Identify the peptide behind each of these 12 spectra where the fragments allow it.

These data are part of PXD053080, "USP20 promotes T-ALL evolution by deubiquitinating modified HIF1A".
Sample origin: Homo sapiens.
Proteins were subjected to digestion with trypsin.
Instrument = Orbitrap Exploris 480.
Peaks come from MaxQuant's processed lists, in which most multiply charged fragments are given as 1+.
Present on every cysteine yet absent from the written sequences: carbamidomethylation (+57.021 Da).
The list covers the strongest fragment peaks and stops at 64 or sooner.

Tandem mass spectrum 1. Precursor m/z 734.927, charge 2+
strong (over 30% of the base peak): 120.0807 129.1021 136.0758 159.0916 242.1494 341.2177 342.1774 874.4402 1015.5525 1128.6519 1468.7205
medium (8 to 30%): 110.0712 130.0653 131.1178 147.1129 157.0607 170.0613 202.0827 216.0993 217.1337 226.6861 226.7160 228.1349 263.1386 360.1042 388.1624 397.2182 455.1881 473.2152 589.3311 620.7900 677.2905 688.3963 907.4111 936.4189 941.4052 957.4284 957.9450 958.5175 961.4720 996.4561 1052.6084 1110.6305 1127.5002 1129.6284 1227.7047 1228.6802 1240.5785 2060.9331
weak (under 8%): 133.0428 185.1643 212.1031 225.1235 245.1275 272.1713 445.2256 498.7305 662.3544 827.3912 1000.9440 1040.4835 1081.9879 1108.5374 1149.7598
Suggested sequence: unidentified
Measured neutral mass: 1467.839 Da

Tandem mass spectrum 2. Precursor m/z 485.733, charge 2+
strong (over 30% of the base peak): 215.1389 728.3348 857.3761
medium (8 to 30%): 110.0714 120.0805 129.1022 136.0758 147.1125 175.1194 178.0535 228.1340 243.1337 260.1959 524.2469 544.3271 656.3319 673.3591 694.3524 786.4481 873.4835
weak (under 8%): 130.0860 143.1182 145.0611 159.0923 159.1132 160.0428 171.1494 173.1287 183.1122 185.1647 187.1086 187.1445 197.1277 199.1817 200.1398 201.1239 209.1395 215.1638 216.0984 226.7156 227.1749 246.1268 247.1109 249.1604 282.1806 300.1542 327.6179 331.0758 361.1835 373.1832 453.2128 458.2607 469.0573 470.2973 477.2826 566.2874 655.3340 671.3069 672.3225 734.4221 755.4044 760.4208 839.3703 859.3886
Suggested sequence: LEGFYGER
ID confidence: 90%
Alternatives: n/a
Mods: none; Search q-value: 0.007; Source protein: Dedicator of cytokinesis protein 7 (DOCK7, Q96N67); Organism: Homo sapiens; Measured neutral mass: 969.451 Da
Annotation: 728.3348 y6 | 215.1389 a2 | 857.3761 y7 | 243.1337 b2 | 136.0758 imm. Y | 524.2469 y4 | 175.1194 y1 | 120.0805 imm. F | 361.1835 y3 | 671.3069 y5 | 300.1542 b3 | 839.3703 y7-H2O

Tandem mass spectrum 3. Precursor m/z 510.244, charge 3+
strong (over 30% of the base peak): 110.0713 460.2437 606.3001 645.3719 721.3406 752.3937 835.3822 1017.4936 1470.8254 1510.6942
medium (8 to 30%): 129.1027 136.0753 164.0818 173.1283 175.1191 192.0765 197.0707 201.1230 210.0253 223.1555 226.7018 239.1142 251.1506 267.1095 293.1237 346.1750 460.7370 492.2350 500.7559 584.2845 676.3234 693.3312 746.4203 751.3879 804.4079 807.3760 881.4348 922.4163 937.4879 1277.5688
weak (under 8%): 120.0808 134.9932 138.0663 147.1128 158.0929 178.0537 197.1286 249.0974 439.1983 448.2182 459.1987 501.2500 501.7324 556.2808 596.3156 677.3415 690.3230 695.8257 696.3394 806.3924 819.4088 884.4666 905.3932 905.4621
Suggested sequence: none found
Measured neutral mass: 1527.710 Da

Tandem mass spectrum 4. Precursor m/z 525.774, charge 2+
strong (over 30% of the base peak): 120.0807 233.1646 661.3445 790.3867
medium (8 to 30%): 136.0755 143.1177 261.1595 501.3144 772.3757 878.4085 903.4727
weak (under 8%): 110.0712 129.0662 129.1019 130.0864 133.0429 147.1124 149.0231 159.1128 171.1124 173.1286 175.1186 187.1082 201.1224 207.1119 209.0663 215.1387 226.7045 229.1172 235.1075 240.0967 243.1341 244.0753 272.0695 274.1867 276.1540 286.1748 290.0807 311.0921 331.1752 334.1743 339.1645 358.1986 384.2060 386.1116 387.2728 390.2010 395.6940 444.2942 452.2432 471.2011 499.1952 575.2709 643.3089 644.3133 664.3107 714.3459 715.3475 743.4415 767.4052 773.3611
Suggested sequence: not identified
Measured neutral mass: 1049.533 Da

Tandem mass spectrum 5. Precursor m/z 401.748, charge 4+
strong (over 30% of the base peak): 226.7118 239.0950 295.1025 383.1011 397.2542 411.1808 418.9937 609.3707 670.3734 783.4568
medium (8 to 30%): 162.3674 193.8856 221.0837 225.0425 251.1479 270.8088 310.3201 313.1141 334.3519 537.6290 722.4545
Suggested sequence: VLRLPEILCIHLK
ID confidence: 90%
Alternatives: n/a
Mods: only the fixed ones; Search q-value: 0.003; Source protein: Ubiquitin carboxyl-terminal hydrolase 20 (USP20, Q9Y2K6); Organism: Homo sapiens; Measured neutral mass: 1602.963 Da
Annotation: 670.3734 y5 | 783.4568 y6 | 397.2542 y3

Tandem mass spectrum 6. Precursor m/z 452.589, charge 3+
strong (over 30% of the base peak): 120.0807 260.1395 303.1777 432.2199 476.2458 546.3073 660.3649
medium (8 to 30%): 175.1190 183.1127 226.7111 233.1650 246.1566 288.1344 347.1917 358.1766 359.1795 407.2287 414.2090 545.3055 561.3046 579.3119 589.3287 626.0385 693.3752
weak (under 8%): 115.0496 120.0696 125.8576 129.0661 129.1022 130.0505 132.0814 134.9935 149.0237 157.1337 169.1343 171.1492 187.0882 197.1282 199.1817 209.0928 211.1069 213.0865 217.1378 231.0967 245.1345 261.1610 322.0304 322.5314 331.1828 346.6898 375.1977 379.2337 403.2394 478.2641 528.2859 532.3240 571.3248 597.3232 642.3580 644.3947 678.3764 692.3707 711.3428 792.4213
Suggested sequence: EPVVATVALTEAR
ID confidence: 99%
Alternatives: n/a
Mods: none; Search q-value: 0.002; Source protein: Ubiquitin carboxyl-terminal hydrolase 20 (USP20, Q9Y2K6); Organism: Homo sapiens; Measured neutral mass: 1354.745 Da
Annotation: 476.2458 y4 | 660.3649 y6 | 589.3287 y5 | 175.1190 y1 | 246.1566 y2 | 407.2287 b4-H2O | 579.3119 b6-H2O | 597.3232 b6 | 375.1977 y3 | 678.3764 b7-H2O | 478.2641 b5-H2O | 571.3248 y5-H2O | 642.3580 y6-H2O | 209.0928 b2-H2O

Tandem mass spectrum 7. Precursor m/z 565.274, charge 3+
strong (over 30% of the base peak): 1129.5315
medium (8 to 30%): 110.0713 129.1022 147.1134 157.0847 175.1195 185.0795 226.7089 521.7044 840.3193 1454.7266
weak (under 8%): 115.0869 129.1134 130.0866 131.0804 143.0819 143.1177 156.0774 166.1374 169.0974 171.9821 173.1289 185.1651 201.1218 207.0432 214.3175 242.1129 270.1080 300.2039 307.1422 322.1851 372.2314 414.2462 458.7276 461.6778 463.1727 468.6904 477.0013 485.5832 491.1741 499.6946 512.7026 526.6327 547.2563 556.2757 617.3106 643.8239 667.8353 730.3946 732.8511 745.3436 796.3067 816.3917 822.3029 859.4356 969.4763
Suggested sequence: unknown
Measured neutral mass: 1692.800 Da

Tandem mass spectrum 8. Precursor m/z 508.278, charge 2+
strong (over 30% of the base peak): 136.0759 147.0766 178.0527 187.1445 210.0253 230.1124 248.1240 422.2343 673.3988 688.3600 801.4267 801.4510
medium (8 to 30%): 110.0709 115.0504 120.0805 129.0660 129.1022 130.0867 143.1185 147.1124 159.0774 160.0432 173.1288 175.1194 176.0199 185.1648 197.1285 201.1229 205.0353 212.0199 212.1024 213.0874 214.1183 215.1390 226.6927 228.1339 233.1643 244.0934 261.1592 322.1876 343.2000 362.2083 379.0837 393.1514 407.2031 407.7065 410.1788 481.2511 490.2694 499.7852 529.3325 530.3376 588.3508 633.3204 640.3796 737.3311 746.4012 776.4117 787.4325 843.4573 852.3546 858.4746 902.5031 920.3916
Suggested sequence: no reliable match
Measured neutral mass: 1014.541 Da

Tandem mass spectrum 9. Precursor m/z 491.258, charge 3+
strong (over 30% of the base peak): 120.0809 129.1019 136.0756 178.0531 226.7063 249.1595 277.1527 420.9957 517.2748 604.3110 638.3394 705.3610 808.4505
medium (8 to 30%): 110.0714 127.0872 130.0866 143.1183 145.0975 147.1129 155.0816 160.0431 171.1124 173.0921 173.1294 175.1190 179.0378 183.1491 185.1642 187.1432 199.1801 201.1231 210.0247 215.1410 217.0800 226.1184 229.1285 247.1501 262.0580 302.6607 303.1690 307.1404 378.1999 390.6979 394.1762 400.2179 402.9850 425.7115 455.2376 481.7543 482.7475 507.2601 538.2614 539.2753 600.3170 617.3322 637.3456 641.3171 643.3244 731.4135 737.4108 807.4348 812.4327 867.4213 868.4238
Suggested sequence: no reliable match
Measured neutral mass: 1470.752 Da

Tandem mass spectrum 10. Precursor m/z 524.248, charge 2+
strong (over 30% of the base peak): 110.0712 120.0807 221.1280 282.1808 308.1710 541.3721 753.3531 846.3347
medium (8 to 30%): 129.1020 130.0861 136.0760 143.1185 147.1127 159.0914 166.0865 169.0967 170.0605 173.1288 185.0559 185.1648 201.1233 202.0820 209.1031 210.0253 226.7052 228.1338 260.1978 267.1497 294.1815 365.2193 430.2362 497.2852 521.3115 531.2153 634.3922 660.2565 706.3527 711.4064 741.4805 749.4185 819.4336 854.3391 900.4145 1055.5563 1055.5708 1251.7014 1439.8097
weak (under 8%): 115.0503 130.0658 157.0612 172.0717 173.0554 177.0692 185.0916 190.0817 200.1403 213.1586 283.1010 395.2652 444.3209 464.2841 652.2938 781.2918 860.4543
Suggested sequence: FFTNFESR
ID confidence: 60%
Alternatives: n/a
Measured neutral mass: 1046.481 Da
Annotation: 120.0807 imm. F | 753.3531 y6 | 267.1497 a2 | 900.4145 y7 | 652.2938 y5

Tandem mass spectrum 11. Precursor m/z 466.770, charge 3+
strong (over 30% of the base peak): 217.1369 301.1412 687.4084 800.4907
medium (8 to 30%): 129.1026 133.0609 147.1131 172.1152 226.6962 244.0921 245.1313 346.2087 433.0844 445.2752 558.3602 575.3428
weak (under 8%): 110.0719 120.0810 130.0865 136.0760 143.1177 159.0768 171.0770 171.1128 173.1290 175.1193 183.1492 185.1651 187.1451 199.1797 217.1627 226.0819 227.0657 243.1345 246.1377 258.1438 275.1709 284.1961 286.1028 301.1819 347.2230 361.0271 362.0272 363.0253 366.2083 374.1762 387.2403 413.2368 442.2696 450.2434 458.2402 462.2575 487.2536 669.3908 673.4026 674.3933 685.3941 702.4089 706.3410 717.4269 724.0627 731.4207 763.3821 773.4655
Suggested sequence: no peptide assigned
Measured neutral mass: 1397.288 Da

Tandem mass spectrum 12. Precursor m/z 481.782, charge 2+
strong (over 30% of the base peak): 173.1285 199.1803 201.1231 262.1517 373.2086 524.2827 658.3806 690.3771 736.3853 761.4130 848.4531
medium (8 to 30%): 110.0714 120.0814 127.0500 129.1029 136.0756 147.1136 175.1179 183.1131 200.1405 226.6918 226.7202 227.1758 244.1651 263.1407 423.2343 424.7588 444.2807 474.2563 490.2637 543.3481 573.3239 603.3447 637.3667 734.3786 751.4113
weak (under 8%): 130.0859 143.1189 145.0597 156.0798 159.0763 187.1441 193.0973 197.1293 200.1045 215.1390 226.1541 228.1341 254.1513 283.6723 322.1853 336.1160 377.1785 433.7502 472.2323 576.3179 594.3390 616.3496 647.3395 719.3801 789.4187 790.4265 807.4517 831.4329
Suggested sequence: LLYVTPEK
ID confidence: 55%
Alternatives: LIYVTPEK (confidence 30%)
Mass alone cannot separate the I and L versions.
Measured neutral mass: 961.549 Da
Annotation, assuming the first: 736.3853 y6 | 199.1803 a2 | 373.2086 y3 | 474.2563 y4 | 227.1758 b2 | 136.0756 imm. Y | 573.3239 y5 | 129.1029 y1-H2O | 147.1136 y1 | 130.0859 y1-NH3